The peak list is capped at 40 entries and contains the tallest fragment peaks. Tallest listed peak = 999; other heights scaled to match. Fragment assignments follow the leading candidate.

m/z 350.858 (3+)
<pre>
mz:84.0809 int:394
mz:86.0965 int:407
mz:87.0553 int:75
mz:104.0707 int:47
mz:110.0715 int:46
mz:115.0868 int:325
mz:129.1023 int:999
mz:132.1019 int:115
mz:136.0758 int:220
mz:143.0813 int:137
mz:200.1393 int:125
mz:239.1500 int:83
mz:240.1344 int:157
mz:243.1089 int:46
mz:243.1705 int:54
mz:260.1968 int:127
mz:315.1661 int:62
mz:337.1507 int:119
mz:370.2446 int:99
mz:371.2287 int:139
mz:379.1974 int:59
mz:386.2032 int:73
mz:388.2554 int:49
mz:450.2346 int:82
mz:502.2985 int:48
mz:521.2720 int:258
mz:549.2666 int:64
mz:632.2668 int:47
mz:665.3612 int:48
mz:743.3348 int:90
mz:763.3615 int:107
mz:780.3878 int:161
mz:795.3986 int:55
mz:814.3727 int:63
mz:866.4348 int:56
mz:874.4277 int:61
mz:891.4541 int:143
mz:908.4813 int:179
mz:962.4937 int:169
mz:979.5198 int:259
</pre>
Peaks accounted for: 84.0809 is immonium K-17, 86.0965 is immonium L/I, 87.0553 is immonium N, 115.0868 is a2, 132.1019 is y1, 136.0758 is immonium Y, 143.0813 is b2, 200.1393 is internal AK, 243.1089 is internal NQ, 243.1705 is y2-17, 260.1968 is y2, 315.1661 is internal AKD, 370.2446 is y3-18, 371.2287 is y3-17, 386.2032 is b4, 388.2554 is y3, 502.2985 is y4, 521.2720 is a5, 549.2666 is b5, 665.3612 is y5, 763.3615 is y6-17, 780.3878 is y6, 891.4541 is y7-17, 908.4813 is y7, 962.4937 is y8-17, 979.5198 is y8
Possible identities: {"AAKDYNQKL": "high"}
Modifications: none | Elemental formula: C46H75N13O15 | Calculated monoisotopic mass: 1049.5506 Da | Matched intensity: 66% | Backbone bonds with an ion: 8 of 8 | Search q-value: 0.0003 | From protein: DDB1- and CUL4-associated factor 13 (DCAF13, Q9NV06) | Organism: Homo sapiens | Observed mass: 1049.552 Da | Order taken from the database: none

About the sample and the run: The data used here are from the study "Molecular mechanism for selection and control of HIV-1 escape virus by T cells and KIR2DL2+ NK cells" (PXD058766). Species in the dataset: Homo sapiens and Human immunodeficiency virus 1. HLA class I-peptide complexes immunoprecipitated with W6/32 from infected cells, acid-eluted, RP-HPLC pre-fractionated into odd/even pools; nanoLC C18 60 min gradient, Q Exactive HF-X DDA, HCD. Conditions of this sample: strain: CD4.221-C*12:02; material: B lymphoblastoid cells; treatment: HIV-1 NL4-3 PolV472A infection; genotype: virus Pol V472A mutant; time: 3 days post infection; extract: HLA class I peptides (W6/32 immunoprecipitation); fraction: even fraction pool. A protease was not used on the sample before the peptides were measured.